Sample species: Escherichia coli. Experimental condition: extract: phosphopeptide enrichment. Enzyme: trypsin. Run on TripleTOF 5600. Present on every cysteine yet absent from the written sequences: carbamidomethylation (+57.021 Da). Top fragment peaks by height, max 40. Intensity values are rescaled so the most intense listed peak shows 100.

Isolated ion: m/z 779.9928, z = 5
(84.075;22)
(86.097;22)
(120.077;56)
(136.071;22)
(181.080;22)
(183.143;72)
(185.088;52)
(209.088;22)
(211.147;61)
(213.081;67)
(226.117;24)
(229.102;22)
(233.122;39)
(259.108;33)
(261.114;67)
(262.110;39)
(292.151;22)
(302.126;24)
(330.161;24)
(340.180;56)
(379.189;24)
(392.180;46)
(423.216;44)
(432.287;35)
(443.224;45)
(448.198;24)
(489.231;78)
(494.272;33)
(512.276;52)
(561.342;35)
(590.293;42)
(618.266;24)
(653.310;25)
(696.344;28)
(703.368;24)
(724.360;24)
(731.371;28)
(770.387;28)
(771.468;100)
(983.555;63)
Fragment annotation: {"432.287": "y4", "771.468": "y7", "983.555": "y9", "703.368": "b6", "86.097": "immonium L/I"}
Leading candidate: LTPYLDELGFNLVGYGCTTCIGNSGPLPDPIETAIK
Estimated probability: 60%
Other contenders: none